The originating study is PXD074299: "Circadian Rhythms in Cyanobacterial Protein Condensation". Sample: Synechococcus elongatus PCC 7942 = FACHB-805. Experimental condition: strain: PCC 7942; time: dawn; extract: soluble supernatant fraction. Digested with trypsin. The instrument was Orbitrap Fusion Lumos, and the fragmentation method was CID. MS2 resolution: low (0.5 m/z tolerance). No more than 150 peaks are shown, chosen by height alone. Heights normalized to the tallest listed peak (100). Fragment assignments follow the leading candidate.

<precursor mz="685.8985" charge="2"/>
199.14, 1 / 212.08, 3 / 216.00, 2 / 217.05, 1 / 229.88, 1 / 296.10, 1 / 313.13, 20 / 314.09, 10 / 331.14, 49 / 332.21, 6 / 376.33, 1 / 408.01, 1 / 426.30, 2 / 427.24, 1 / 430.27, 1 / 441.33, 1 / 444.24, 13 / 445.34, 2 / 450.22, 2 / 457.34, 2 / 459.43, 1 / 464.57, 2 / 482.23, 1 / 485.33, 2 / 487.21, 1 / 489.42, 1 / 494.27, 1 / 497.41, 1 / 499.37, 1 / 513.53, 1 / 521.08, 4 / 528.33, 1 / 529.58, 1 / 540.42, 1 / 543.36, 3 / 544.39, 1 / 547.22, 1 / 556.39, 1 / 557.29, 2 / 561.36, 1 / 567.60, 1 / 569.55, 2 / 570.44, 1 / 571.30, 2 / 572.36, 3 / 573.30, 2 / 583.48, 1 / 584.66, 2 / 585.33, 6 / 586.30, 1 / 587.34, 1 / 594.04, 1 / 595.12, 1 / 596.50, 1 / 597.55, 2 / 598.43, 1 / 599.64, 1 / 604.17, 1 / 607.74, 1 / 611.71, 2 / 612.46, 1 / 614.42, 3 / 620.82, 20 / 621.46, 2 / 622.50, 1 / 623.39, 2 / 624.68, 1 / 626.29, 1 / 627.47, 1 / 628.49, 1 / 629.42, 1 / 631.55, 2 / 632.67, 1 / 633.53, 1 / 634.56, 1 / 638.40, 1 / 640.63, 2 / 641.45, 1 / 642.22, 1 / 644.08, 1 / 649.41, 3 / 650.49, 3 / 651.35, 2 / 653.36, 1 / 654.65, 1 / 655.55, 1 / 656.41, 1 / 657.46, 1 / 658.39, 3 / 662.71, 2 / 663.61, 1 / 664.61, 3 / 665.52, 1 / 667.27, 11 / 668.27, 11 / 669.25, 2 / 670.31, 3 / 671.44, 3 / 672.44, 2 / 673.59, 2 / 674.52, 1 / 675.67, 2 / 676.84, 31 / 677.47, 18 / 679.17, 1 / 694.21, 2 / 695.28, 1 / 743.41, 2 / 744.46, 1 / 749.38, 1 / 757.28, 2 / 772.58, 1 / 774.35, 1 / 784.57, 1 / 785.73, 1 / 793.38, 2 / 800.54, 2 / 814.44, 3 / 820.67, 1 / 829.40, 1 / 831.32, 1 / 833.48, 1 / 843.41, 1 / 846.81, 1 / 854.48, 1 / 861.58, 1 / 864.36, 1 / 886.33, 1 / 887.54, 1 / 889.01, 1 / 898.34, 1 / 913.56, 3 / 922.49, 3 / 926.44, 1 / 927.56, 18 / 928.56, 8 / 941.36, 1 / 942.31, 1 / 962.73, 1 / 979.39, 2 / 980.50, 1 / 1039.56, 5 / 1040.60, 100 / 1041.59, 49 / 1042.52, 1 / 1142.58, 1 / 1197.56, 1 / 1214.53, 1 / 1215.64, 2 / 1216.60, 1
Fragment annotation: 331.14 is y3 +PNT, 444.24 is y4 +L, 557.29 is y5 +L, 614.42 is b3 +(+229.16)-VWV, 814.44 is b5 +EA, 927.56 is b6 +L, 1040.60 is b7 +L, 313.13 is y3-H2O, 676.84 is precursor-H2O^2+, 445.34 is y4 isotope, 928.56 is b6 isotope, 1041.59 is b7 isotope
Best candidate: (+229.16)-VWVEALLPNT (0.99)
Formula: C62[13C]4H104N13[15N]O17; Monoisotopic mass: 1369.7808 Da; Precursor error: +1.2 ppm; Explained intensity: 53%; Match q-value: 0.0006; Source protein: Exonuclease (Synpcc7942_0251, Q31RN6); Location: 247-256; Protein's organism: Synechococcus elongatus; Precursor neutral mass: 1369.782 Da; Residues whose order the peaks leave open: V1-V3, E4-A5, P8-T10